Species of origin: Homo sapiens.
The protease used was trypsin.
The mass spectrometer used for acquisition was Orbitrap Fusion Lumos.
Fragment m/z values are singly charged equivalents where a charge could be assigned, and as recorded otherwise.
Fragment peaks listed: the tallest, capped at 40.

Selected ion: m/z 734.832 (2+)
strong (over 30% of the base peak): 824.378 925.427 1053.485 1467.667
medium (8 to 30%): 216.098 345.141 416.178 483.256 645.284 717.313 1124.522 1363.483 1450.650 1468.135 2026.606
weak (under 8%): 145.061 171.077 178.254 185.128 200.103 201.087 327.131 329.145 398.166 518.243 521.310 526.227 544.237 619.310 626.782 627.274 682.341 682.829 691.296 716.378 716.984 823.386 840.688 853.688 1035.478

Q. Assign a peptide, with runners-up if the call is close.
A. SGAEAQTPEDSPNR(+10.01)
How sure: 0.99
Other possibilities: none

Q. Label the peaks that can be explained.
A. {"y1 +R(+10.01)": 185.128, "y4 +SPN": 483.256, "y7 +PED": 824.378, "y8 +T": 925.427, "y9 +Q": 1053.485, "y10 +A": 1124.522, "b2 +SG": 145.061, "b3 +A": 216.098, "b4 +E": 345.141, "b5 +A": 416.178, "b6 +Q": 544.237, "b7 +T": 645.284, "y9-H2O": 1035.478, "y9-H2O++": 518.243, "b4-H2O": 327.131, "b5-H2O": 398.166, "b6-H2O": 526.227, "int AQ": 200.103, "int AE": 201.087, "int EAQ": 329.145}

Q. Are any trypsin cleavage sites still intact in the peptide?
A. None were missed.

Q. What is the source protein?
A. Trans-Golgi network integral membrane protein 2 (TGOLN2, O43493), residues 140 to 153.